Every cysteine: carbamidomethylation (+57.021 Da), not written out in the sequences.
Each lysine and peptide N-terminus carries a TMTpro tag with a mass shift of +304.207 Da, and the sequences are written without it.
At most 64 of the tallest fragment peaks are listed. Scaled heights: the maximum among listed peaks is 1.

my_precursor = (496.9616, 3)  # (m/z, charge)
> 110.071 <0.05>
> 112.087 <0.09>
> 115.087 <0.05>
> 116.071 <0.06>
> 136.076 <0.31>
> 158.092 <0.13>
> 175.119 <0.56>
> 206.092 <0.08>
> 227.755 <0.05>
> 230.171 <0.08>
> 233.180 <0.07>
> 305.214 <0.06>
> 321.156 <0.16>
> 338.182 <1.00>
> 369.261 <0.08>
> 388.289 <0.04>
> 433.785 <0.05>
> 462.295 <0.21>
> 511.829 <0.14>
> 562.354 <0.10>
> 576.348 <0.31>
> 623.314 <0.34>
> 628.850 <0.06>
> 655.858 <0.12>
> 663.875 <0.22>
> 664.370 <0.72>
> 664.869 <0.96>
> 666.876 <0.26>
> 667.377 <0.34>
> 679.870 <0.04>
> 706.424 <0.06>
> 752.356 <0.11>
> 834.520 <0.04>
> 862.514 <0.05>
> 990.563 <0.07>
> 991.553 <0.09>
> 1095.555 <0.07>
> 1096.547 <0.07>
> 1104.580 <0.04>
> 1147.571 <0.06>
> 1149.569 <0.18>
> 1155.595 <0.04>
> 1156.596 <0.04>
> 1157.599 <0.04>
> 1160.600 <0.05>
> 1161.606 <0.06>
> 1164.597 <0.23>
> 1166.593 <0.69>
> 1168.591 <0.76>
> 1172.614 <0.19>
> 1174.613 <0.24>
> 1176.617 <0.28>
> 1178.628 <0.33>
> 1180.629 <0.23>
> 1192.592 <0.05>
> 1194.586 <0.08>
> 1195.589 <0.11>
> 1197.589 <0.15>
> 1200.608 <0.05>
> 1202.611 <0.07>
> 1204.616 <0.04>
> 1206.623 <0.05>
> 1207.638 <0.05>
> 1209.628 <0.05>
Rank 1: KEGVEYR
Reliability: confident
Mods: only the fixed ones
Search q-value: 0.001
Species: Homo sapiens
Neutral mass: 1487.863 Da
Specificity: one end was not made by the enzyme
What each peak is:
- 338.182: y2
- 175.119: y1
- 623.314: y5
- 136.076: imm(Y)
- 576.348: b5++
- 462.295: b3++
- 321.156: y2-NH3
- 511.829: b4++
- 158.092: y1-NH3
- 752.356: y6
- 112.087: imm(R-NH3)
- 369.261: b1++
- 305.214: intact tag
- 433.785: b2++

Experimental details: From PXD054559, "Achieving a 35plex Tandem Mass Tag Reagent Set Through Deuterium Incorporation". The sample analysed here came from Homo sapiens. Cell lysis in 8 M urea/EPPS, reduction (TCEP), alkylation (iodoacetamide), chloroform-methanol precipitation, Lys-C/trypsin digestion, TMTpro/TMTproD labelling with bridge channel, pooling, Sep-Pak desalting; Orbitrap Exploris 480 / Eclipse LC-MS/MS. The sample: material: cells. The peptides result from digestion with trypsin. The experiment used HCD for fragmentation.